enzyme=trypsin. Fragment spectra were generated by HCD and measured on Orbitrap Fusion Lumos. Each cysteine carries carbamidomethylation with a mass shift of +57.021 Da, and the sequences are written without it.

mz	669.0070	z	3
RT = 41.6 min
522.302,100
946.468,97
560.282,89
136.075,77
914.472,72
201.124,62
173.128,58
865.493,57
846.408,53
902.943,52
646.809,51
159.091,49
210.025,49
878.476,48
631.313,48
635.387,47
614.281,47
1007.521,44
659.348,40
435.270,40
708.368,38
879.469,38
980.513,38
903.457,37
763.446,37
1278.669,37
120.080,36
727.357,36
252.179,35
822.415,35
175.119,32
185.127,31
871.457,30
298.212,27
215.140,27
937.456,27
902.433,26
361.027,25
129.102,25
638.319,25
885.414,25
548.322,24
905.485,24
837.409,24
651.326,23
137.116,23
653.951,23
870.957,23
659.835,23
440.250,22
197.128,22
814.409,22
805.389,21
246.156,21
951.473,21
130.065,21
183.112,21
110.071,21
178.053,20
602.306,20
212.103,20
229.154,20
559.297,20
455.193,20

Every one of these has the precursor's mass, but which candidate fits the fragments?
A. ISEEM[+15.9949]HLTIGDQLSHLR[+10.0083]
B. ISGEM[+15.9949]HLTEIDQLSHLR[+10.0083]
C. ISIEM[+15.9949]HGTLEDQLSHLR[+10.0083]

Select C (ISIEM[+15.9949]HGTLEDQLSHLR[+10.0083]). Ion matches (b and y): 10 for A, 11 for B and 15 for C.

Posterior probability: 99%
Assigned peaks:
y1 185.13
y2 298.21
y3 435.27
y4 522.30
y5 635.39
y6 763.45
y7 878.48
y8 1007.52
y11 1278.67
y12^2 708.37
y14^2 846.41
y15^2 902.94
y15^3 602.31
y16^2 946.47
y16^3 631.31
b2 201.12
b8 885.41
y14-CH4SO^2 814.41
y14-H2O^2 837.41
y16-CH4SO^2 914.47
y16-H2O^2 937.46
b2-H2O 183.11
b16-NH3^2 902.43
a2 173.13
internal-TL-H2O 197.13
internal-TL 215.14
immonium H 110.07